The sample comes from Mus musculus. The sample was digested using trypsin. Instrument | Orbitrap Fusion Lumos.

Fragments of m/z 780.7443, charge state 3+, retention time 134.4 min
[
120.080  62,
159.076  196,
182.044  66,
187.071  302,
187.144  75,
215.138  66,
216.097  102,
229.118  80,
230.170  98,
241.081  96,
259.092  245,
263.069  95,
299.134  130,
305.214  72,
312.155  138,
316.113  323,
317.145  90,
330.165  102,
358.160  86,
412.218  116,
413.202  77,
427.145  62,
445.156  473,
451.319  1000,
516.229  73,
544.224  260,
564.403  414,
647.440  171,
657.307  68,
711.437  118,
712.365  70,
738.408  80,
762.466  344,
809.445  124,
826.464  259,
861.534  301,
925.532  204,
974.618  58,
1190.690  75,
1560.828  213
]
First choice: DAEEVISQTIDTIVDM[Oxidation]IK[TMTpro]
How sure: secure
Modified residues: oxidation on M16 and a TMTpro tag on K18
Calculated monoisotopic mass: 2339.2102 Da
Precursor mass error: +0.4 ppm
Intensity explained: 89%
Cleavages seen: 10 of 17
Taxon: Mus musculus
Precursor neutral mass: 2339.211 Da
Stretches of unproven order: D1-A2, S7-I13
Fragment annotation: 159.076 -> a2 | 187.071 -> b2 | 187.144 -> internal TI-CO | 215.138 -> internal TI | 216.097 -> internal SQ | 229.118 -> internal EV | 241.081 -> internal EE-H2O | 259.092 -> internal EE | 263.069 -> internal DM[Oxidation] | 299.134 -> internal SQT-H2O | 305.214 -> whole tag | 312.155 -> internal TID-H2O | 316.113 -> b3 | 317.145 -> internal SQT | 330.165 -> internal TID | 358.160 -> internal EEV | 427.145 -> b4-H2O | 445.156 -> b4 | 451.319 -> y1 | 516.229 -> a5 | 544.224 -> b5 | 564.403 -> y2 | 647.440 -> y3-CH4SO | 657.307 -> b6 | 711.437 -> y3 | 762.466 -> y4-CH4SO | 809.445 -> y4-NH3 | 826.464 -> y4 | 861.534 -> y5-CH4SO | 925.532 -> y5 | 974.618 -> y6-CH4SO | 1190.690 -> y8-CH4SO